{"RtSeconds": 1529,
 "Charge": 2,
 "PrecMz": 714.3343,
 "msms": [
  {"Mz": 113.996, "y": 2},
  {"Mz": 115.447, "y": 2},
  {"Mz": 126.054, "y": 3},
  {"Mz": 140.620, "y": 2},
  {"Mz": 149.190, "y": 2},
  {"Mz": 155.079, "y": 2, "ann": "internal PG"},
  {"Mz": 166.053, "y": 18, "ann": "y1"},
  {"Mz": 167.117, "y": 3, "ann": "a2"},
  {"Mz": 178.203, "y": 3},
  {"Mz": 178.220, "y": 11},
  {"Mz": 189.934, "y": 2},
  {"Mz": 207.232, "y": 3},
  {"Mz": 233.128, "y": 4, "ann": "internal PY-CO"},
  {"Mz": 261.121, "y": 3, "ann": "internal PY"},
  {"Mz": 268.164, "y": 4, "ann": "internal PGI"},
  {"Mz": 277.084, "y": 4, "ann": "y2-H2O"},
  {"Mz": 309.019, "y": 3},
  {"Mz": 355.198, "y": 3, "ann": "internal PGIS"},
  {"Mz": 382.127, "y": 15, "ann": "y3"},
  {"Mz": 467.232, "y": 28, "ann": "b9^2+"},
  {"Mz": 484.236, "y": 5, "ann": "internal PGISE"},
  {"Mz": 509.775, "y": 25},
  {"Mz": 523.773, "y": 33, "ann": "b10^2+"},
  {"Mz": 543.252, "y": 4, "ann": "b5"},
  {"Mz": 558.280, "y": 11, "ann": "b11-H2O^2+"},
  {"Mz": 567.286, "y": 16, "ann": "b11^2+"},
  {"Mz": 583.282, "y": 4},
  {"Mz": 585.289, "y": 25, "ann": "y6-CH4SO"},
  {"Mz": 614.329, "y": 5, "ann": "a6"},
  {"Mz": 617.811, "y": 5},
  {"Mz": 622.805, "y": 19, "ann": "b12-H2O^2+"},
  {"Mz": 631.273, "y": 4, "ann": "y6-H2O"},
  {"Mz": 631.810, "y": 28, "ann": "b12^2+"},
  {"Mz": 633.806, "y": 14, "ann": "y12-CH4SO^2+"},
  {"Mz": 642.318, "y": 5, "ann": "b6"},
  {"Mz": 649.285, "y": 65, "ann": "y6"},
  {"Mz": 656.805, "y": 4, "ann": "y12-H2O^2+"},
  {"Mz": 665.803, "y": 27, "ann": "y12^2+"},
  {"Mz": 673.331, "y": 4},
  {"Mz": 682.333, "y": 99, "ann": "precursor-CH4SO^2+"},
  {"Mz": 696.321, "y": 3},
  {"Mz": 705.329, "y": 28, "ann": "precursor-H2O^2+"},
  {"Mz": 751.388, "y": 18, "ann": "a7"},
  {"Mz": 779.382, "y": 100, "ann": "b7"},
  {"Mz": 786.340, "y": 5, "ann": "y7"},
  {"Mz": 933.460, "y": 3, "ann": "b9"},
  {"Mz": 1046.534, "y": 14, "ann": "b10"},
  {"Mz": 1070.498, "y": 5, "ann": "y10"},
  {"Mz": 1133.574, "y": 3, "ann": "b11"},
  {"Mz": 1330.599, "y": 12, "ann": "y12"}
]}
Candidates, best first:
- PPYGQVHPGISEM[Oxidation]	0.99
Molecular formula: C63H94N16O20S; Theoretical neutral mass: 1426.6551 Da; Error: -0.7 ppm; Intensity explained: 89%; Observed mass: 1426.654 Da; Cleavage: one end was not made by the enzyme

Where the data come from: Conditions of this sample: run type: standard; material: synthetic tryptic peptide pool. Measured on Orbitrap Fusion ETD (HCD). These are synthetic peptides, not a digest.